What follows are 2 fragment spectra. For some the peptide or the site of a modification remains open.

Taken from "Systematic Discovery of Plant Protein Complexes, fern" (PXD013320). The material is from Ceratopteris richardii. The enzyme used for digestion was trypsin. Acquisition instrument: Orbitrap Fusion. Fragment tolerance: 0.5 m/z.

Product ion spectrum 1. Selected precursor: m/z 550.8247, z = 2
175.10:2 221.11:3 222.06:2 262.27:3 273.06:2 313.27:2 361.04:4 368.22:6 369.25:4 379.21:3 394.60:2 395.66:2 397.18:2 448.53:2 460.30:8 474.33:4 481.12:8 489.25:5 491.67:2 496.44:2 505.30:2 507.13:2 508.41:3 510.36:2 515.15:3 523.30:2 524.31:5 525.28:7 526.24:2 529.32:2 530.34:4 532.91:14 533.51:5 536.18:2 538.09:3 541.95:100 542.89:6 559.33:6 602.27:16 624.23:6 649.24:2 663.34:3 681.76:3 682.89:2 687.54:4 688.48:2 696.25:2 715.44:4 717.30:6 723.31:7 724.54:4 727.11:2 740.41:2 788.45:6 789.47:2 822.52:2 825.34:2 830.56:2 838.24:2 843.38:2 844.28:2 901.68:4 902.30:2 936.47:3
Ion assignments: -
Assignment: no reliable match

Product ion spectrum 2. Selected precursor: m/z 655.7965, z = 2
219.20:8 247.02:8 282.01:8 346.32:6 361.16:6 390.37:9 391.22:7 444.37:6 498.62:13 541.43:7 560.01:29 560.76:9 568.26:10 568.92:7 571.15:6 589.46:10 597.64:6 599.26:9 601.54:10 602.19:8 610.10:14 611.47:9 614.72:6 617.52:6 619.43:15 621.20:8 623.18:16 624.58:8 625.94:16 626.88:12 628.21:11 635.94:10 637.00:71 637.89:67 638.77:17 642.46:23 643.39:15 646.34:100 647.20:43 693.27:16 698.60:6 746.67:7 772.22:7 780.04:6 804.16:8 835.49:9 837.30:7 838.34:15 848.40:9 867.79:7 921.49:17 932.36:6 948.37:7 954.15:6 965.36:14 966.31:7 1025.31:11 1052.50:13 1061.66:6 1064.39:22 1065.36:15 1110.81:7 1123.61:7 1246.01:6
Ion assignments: 219.20 is a2, 247.02 is b2, 346.32 is b3, 390.37 is y3, 621.20 is b6, 646.34 is p-H2O++, 837.30 is y7, 921.49 is b9, 948.37 is y9-NH3, 965.36 is y9, 966.31 is y9 isotope, 1064.39 is y10, 1065.36 is y10 isotope
Assignment: M[Oxidation]VVGAM[Oxidation]GNEWGK
Conf.: 0.40